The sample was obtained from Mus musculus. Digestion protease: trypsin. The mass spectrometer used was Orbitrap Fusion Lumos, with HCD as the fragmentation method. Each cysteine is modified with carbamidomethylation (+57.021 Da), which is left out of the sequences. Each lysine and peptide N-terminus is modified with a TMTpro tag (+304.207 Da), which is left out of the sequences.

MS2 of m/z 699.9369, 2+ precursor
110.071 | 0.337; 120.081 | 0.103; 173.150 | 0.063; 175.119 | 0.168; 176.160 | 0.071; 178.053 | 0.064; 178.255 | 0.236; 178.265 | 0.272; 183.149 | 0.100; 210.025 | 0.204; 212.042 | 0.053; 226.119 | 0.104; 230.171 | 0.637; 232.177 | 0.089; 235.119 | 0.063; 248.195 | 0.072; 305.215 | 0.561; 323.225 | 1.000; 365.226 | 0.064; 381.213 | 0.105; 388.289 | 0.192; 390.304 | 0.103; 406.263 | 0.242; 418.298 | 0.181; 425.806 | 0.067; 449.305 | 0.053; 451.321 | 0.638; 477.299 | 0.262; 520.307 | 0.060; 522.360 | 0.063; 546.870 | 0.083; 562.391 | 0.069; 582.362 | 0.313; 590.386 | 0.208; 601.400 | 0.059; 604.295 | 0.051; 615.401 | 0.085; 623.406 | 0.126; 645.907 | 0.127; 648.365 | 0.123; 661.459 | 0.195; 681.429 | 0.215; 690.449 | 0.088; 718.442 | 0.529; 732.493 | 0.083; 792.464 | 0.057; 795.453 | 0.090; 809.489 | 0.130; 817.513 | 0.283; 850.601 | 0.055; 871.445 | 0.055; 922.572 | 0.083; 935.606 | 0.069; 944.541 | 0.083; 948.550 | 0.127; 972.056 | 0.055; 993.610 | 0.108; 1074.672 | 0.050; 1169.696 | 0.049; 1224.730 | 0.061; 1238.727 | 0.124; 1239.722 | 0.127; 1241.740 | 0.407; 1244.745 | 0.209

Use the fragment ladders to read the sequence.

Precursor m/z = 699.9369, charge = 2+, neutral mass = 1397.859 Da.

Series: y; read from: C-terminus; start: water plus a proton (19.018):
y1 451.321: +432.303 = K(+304.21)
y2 582.362: +131.041 = M
y3 681.429: +99.067 = V
y4 809.489: +128.060 = Q
y5 922.572: +113.083 = L/I
y6 993.610: +71.038 = A
Delta (MH+ - last y): 405.26 = T with the terminal +304.21

b series, read from the N-terminus, beginning at a proton (1.007):
b1 406.263: +405.256 = T with the terminal +304.21
b2 477.299: +71.036 = A
b3 590.386: +113.087 = L/I
b4 718.442: +128.056 = Q
b5 817.513: +99.071 = V
b6 948.550: +131.037 = M
From the last b ion to the whole peptide (MH+, less water): 432.31 = K(+304.21)

We match the spectrum to TALQVMK, calculated mass 1397.856 Da. The ladders do not distinguish L from I.

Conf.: 0.99
Ions assigned: 305.215 -> whole tag, 406.263 -> b1, 449.305 -> a2, 451.321 -> y1, 477.299 -> b2, 562.391 -> a3, 582.362 -> y2, 590.386 -> b3, 681.429 -> y3, 690.449 -> a4, 718.442 -> b4, 792.464 -> y4-17, 809.489 -> y4, 817.513 -> b5, 922.572 -> y5, 948.550 -> b6, 993.610 -> y6